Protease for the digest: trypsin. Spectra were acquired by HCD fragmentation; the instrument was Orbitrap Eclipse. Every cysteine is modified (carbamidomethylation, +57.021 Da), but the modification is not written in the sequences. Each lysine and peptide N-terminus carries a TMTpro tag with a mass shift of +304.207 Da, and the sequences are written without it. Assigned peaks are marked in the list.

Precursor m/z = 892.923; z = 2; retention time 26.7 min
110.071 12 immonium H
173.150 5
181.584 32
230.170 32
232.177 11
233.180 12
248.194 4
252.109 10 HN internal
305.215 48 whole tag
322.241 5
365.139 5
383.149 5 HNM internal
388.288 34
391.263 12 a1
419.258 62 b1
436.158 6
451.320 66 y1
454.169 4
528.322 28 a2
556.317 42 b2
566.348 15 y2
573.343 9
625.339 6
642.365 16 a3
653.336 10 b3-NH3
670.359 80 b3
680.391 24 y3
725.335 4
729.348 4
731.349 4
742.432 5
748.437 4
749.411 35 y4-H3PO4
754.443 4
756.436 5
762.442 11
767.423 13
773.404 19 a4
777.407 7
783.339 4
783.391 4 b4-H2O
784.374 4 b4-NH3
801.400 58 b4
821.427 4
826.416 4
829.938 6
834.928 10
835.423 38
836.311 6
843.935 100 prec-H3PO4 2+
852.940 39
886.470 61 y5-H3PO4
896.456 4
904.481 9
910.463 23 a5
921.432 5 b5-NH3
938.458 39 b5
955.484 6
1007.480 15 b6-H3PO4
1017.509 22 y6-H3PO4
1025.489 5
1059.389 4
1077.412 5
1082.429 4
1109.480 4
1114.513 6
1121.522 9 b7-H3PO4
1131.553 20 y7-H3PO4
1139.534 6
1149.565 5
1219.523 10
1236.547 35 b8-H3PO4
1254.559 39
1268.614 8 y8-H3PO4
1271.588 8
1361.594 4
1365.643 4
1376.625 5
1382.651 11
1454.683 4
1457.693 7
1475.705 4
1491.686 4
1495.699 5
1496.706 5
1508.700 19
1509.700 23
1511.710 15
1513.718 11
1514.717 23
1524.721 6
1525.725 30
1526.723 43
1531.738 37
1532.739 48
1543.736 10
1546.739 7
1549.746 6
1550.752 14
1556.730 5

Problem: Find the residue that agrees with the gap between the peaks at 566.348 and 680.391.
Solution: Gap of 114.043 observed, consistent with residue mass 114.043 for asparagine (N).

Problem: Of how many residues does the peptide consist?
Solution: Number of residues: 9.

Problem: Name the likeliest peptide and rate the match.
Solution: NHNMHS(ph)NDK
Estimated probability: 0.99

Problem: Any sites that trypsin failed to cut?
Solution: None were missed.

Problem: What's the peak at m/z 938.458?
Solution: m/z 938.458, ion b5, the first 5 residues (NHNMH), charge 1+.

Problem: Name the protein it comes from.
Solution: Kelch domain-containing protein, putative (PF3D7_1468100, Q8IKF6), residues 1077 to 1085.